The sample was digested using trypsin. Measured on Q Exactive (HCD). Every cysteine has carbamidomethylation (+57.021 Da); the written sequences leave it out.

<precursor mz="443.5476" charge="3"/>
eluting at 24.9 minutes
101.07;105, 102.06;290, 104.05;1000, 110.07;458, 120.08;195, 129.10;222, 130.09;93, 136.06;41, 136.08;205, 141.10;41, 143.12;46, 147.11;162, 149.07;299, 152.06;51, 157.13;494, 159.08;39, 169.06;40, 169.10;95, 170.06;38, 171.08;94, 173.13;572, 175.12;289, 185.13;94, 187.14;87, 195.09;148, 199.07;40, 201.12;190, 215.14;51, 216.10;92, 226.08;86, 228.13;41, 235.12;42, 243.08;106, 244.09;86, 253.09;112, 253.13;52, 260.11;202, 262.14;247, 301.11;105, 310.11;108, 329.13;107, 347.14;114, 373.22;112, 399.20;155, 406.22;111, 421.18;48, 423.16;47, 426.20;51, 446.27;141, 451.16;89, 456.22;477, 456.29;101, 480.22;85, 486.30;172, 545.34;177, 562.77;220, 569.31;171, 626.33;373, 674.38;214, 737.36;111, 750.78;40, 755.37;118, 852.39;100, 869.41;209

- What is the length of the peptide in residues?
  12 amino acid residues.

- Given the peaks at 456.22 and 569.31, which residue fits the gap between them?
  A gap of 113.09 fits leucine or isoleucine (L/I), residue mass 113.08.

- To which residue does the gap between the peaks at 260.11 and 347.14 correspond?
  The residue mass of serine (S) is 87.03, which matches the gap of 87.03.

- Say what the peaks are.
  imm(Q): 101.07
imm(E): 102.06
imm(M): 104.05
imm(H): 110.07
y1-H2O: 129.10
y1-NH3: 130.09
y1: 147.11
internal SL-CO: 173.13
internal GH: 195.09
internal SL: 201.12
internal QS: 216.10
internal NE-H2O: 226.08
internal LN: 228.13
b2-NH3: 243.08
internal NE: 244.09
internal HD: 253.09
b2: 260.11
y2: 262.14
internal NEG: 301.11
internal GHD: 310.11
b3-H2O: 329.13
b3: 347.14
y3: 399.20
y8-H2O^2+: 426.20
y4: 456.22
y5: 569.31
y6: 626.33
y7-H2O: 737.36
y7: 755.37
y8-NH3: 852.39
y8: 869.41

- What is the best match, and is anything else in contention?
  MQSLNEGLGHDK
Estimated probability: 99%

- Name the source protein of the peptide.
  Rootletin (A0A1I8IN59), residues 856 to 867 (other genes whose proteins hold it: 4).